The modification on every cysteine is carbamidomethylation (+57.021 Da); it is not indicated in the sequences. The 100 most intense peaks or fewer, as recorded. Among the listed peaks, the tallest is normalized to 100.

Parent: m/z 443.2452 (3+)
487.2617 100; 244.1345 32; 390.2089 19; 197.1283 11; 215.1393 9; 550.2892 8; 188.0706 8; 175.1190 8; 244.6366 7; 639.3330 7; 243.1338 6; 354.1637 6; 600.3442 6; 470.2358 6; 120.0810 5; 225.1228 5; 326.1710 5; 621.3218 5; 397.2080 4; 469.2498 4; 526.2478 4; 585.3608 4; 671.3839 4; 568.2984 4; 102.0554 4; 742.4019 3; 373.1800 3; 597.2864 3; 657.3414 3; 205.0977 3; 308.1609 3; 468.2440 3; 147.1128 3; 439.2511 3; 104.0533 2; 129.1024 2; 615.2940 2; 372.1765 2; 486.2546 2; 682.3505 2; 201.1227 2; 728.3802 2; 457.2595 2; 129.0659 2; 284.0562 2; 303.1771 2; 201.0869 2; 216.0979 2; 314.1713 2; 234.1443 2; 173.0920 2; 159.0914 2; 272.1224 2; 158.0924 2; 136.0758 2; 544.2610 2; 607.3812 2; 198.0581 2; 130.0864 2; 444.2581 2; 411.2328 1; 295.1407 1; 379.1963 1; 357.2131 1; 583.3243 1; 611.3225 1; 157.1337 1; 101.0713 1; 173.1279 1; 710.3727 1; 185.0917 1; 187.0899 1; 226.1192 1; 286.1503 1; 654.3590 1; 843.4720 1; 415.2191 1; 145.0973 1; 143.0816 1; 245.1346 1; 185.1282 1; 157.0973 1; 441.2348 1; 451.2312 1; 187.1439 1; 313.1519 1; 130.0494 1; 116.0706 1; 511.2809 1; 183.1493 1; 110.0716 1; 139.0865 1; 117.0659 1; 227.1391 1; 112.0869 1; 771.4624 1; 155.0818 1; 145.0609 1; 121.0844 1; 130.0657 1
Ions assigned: {"101.07": "imm. Q", "102.06": "a1", "112.09": "imm. R-NH3", "143.08": "int AA", "145.10": "int TA-CO", "155.08": "int TA-H2O", "157.10": "int PS-CO", "157.13": "int AL-CO", "158.09": "y1-NH3", "173.09": "int TA", "175.12": "y1", "185.09": "int PS", "185.13": "int AL", "215.14": "a2", "216.10": "int SQ", "225.12": "b2-H2O", "243.13": "b2", "244.13": "y4++", "244.64": "y4++ M+1", "286.15": "y2-NH3", "295.14": "int PSQ-H2O", "303.18": "y2", "313.15": "int PSQ", "354.16": "b3-H2O", "357.21": "int LTAA", "372.18": "b3", "373.18": "y3-NH3", "390.21": "y3", "415.22": "int ELTA", "469.25": "y4-H2O", "470.24": "y4-NH3", "487.26": "y4", "568.30": "b5-H2O", "583.32": "y5-NH3", "600.34": "y5", "639.33": "b6-H2O", "654.36": "y6-NH3", "657.34": "b6", "671.38": "y6", "710.37": "b7-H2O", "728.38": "b7", "843.47": "y8"}
Best candidate: EIELTAALPSQR - 99%
Modifications: none
Monoisotopic mass: 1326.7143 Da
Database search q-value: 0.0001
Neutral mass: 1326.714 Da
Order not shown by the fragments: E1-I2, T5-A6

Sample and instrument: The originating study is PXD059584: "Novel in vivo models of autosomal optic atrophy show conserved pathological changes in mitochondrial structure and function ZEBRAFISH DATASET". The biological material was derived from Danio rerio. Sample conditions: material: larval heads. Cleaved with trypsin. Spectra from Q Exactive. Fragments with a clear isotope pattern were recalculated as singly charged ions.